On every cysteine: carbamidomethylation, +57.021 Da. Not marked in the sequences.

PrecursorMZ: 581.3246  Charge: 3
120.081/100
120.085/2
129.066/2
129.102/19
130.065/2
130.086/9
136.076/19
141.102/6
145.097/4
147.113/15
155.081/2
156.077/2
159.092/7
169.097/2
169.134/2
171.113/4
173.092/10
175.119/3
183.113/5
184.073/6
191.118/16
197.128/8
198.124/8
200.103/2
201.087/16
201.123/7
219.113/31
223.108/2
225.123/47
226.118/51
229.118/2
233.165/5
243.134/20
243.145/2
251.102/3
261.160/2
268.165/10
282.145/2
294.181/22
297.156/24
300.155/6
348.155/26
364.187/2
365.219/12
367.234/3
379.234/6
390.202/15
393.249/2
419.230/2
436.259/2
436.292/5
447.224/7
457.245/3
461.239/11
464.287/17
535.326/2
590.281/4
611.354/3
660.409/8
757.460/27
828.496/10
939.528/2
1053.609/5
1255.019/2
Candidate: [Acetyl]-SIFAEVPQAPPVAVFK (prob. 99%)
PTMs: acetylation on the N-terminus
Theoretical neutral mass: 1740.9451 Da
Mass error: +4.0 ppm
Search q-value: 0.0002
Neutral mass: 1740.952 Da
Residues the ladder does not order: S1-I2, P7-Q8, P11-V12
Fragment annotation:
ion	m/z
immonium F	120.08
y1-H2O	129.10
y1-NH3	130.09
internal-AP-CO	141.10
y1	147.11
internal-AP	169.10
internal-VA	171.11
internal-AE-CO	173.09
internal-FA-CO	191.12
y3^2+	197.13
internal-PQ-CO	198.12
internal-QA	200.10
internal-AE	201.09
internal-EV-CO	201.12
internal-FA	219.11
b2-H2O	225.12
internal-PQ	226.12
internal-EV	229.12
internal-IF-CO	233.17
b2	243.13
internal-IF	261.16
internal-PVA	268.17
internal-AEV-H2O	282.15
y2	294.18
internal-PQA	297.16
internal-AEV	300.16
internal-FAE	348.16
internal-APPV	365.22
internal-PVAV	367.23
y7^2+	379.23
b3	390.20
y3	393.25
internal-FAEV	447.22
b4	461.24
y4	464.29
b5	590.28
internal-PPVAVF	611.35
y6	660.41
y7	757.46
y8	828.50
y9-NH3	939.53
y10	1053.61

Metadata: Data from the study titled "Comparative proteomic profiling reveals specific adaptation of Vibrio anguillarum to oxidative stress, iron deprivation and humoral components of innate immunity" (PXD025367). Sample conditions: organism: Vibrio anguillarum. Digestion enzyme: trypsin. Precursors were fragmented using HCD; instrument: Q Exactive.